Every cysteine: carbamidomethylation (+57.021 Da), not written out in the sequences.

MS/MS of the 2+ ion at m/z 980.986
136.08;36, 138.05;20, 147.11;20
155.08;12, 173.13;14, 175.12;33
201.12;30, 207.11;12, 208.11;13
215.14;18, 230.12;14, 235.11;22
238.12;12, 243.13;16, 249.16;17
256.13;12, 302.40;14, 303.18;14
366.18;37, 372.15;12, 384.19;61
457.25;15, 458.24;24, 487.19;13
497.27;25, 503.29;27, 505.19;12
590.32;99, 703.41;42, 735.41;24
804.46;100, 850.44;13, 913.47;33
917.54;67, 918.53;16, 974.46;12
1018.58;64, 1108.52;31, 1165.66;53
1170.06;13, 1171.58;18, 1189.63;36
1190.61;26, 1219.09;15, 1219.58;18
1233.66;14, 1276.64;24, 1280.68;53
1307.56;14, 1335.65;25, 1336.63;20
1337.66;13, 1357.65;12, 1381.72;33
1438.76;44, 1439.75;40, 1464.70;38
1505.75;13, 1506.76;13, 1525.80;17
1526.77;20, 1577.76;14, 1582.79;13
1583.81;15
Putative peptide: [Delta:H(2)C(2)]-AGTQIENIEEDFRDGLK
Confidence: high
Modifications: an acetaldehyde adduct on the N-terminus
Monoisotopic mass: 1959.9538 Da
Share of listed intensity explained: 19%
From protein: Alpha-actinin-1 (ACTN1, P12814)
Location: 48-64
Organism: Homo sapiens
Residues whose order the peaks leave open: A1-G2, N7-I8, F12-L16
Explained peaks:
136.08;36 "?", 138.05;20 "?", 147.11;20 "y1"
155.08;12 "b2", 173.13;14 "?", 175.12;33 "?"
201.12;30 "?", 207.11;12 "?", 208.11;13 "?"
215.14;18 "?", 230.12;14 "?", 235.11;22 "?"
238.12;12 "b3-18", 243.13;16 "?", 249.16;17 "?"
256.13;12 "b3", 302.40;14 "?", 303.18;14 "?"
366.18;37 "b4-18", 372.15;12 "?", 384.19;61 "b4"
457.25;15 "?", 458.24;24 "?", 487.19;13 "?"
497.27;25 "b5", 503.29;27 "?", 505.19;12 "?"
590.32;99 "?", 703.41;42 "?", 735.41;24 "y6"
804.46;100 "?", 850.44;13 "y7", 913.47;33 "?"
917.54;67 "?", 918.53;16 "?", 974.46;12 "?"
1018.58;64 "?", 1108.52;31 "y9", 1165.66;53 "?"
1170.06;13 "?", 1171.58;18 "?", 1189.63;36 "?"
1190.61;26 "?", 1219.09;15 "?", 1219.58;18 "?"
1233.66;14 "?", 1276.64;24 "?", 1280.68;53 "?"
1307.56;14 "?", 1335.65;25 "y11", 1336.63;20 "?"
1337.66;13 "?", 1357.65;12 "?", 1381.72;33 "?"
1438.76;44 "?", 1439.75;40 "?", 1464.70;38 "y12"
1505.75;13 "?", 1506.76;13 "?", 1525.80;17 "?"
1526.77;20 "?", 1577.76;14 "y13", 1582.79;13 "?"
1583.81;15 "?"

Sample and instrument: Taxon: Homo sapiens. The sample: material: wound fluid; clinical group: fingertip amputation wound; treatment: silicone finger cap. The sample was digested using trypsin. Acquisition instrument: Q Exactive HF.